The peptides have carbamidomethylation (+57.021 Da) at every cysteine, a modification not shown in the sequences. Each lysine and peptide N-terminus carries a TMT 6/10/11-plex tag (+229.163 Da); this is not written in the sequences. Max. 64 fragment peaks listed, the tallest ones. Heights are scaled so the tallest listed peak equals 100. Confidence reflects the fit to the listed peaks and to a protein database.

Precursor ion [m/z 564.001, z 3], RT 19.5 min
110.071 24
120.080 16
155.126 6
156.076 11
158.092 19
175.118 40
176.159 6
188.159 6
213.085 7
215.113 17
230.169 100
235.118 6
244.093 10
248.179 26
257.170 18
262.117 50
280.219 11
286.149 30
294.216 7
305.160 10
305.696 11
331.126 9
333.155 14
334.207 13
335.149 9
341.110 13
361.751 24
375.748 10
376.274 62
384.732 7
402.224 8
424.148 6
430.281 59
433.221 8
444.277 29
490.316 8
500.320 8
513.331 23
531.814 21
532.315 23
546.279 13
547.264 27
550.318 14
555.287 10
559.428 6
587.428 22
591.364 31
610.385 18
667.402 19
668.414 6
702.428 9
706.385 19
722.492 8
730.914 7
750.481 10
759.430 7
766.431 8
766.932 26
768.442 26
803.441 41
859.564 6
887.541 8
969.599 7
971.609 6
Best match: KYHPDTNK
P(correct): 99%
PTMs: only the fixed ones
Matched intensity: 37%
Bond coverage: 7 of 7
Observed mass: 1688.981 Da
Residues whose order the peaks leave open: none
Labelled peaks: 110.071 imm. H, 230.169 tag ion, 294.216 b1++, 331.126 int DTN, 375.748 b2++, 376.274 y1, 402.224 y5++, 444.277 b3++, 490.316 y2, 550.318 b5++, 559.428 a1, 587.428 b1, 591.364 y3, 706.385 y4, 722.492 a2, 750.481 b2, 803.441 y5, 887.541 b3

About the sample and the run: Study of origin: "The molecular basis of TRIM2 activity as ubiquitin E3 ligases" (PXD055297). The study covers Homo sapiens and Mus musculus. Peptides were produced with trypsin as the protease. Precursors were fragmented using HCD.